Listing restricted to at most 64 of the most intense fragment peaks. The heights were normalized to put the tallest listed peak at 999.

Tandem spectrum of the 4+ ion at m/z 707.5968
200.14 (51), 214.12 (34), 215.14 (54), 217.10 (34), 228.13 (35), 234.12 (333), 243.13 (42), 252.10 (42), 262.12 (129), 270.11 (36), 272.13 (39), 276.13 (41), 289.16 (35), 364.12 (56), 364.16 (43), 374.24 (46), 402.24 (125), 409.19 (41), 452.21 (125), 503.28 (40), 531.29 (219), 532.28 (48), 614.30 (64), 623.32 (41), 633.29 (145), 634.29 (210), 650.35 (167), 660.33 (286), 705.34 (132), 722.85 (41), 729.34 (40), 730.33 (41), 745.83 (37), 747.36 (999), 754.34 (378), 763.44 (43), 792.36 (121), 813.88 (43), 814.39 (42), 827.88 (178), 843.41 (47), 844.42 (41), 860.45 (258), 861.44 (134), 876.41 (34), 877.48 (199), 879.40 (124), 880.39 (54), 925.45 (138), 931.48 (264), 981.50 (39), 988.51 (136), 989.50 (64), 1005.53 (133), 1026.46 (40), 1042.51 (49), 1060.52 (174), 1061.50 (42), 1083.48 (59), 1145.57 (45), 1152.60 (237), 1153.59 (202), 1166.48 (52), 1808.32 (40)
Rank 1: NVKPEHYLYTM(+15.99)DFLEAISEELNR (prob. 99%)
Error: +1.6 ppm
Bonds covered: 13 of 22
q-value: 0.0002
Protein match: Isocitrate dehydrogenase [NADP] (MEDL_67662, A0A8S3VHW6)
Location: 422-444
Measured neutral mass: 2826.358 Da
Order not shown by the fragments: N1-V2, K3-L8, Y9-T10, M11-D12, N22-R23
Identified fragments:
200.14 51 int(LN-CO)
214.12 34 b2
215.14 54 int(LE-CO)
217.10 34 unassigned
228.13 35 int(LN)
234.12 333 unassigned
243.13 42 int(LE)
252.10 42 unassigned
262.12 129 unassigned
270.11 36 unassigned
272.13 39 y2-NH3
276.13 41 unassigned
289.16 35 y2
364.12 56 int(TM(+15.99)D)
364.16 43 int(PEH)
374.24 46 unassigned
402.24 125 y3
409.19 41 unassigned
452.21 125 unassigned
503.28 40 unassigned
531.29 219 y4
532.28 48 unassigned
614.30 64 b10-H2O 2+
623.32 41 b10 2+
633.29 145 unassigned
634.29 210 unassigned
650.35 167 unassigned
660.33 286 y5
705.34 132 unassigned
722.85 41 unassigned
729.34 40 y6-H2O
730.33 41 y6-NH3
745.83 37 b12-NH3 2+
747.36 999 y6
754.34 378 b12 2+
763.44 43 unassigned
792.36 121 unassigned
813.88 43 unassigned
814.39 42 unassigned
827.88 178 b13 2+
843.41 47 unassigned
844.42 41 unassigned
860.45 258 y7
861.44 134 unassigned
876.41 34 unassigned
877.48 199 unassigned
879.40 124 unassigned
880.39 54 unassigned
925.45 138 unassigned
931.48 264 y8
981.50 39 b8
988.51 136 unassigned
989.50 64 unassigned
1005.53 133 unassigned
1026.46 40 unassigned
1042.51 49 y9-H2O
1060.52 174 y9
1061.50 42 unassigned
1083.48 59 unassigned
1145.57 45 unassigned
1152.60 237 unassigned
1153.59 202 unassigned
1166.48 52 unassigned
1808.32 40 unassigned

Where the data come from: The sample was prepared from Mytilus edulis. Sample conditions: material: digestive gland mitochondria; extract: phosphoprotein enrichment; treatment: hypoxia-reoxygenation (10 min anoxia, 15 min reoxygenation). Proteins were subjected to digestion with trypsin. The instrument was Q Exactive.